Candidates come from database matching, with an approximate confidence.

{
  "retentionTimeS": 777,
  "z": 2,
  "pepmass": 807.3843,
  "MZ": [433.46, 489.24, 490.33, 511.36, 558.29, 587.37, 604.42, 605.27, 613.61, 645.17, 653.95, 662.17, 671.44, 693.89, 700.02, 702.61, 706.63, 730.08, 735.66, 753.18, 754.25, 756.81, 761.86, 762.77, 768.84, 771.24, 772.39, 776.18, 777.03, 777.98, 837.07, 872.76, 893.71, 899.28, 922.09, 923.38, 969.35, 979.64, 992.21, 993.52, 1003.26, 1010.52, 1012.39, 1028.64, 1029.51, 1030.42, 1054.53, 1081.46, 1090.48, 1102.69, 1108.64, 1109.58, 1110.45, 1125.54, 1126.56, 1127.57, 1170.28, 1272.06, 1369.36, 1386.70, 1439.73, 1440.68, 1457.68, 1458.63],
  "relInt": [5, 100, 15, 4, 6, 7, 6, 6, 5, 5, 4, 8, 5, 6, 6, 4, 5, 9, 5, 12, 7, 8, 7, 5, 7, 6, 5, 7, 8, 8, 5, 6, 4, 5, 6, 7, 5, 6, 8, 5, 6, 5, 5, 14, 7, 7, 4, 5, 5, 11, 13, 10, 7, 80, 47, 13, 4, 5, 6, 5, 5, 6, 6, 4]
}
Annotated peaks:
ion	m/z
y4	489.24
y5	604.42
y11	1386.70
y12	1457.68
b4	511.36
b5	671.44
b8	1010.52
b9	1125.54
y5-NH3	587.37
y12-NH3	1440.68
b8-NH3	993.52
b9-NH3	1108.64
y4 iso1	490.33
b9-NH3 iso1	1109.58
b9 iso1	1126.56
y12 iso1	1458.63
Proposed peptides: {"RAPWC(cam)HTTN(deam)SQVR": "near certain, 98%"}
Modified residues: carbamidomethylation on C5 and deamidation on N9; Molecular formula: C67H104N24O21S; Calculated mass: 1612.7529 Da; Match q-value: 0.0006; Source protein: Plasminogen (PLG, P00747); Species: Homo sapiens; Precursor neutral mass: 1612.754 Da

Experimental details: Source species: Homo sapiens. Protein cleavage by trypsin. The instrument in this experiment was LTQ Orbitrap Elite; ions were fragmented by CID. Fragments were measured at unit resolution, so match them within 0.5 m/z.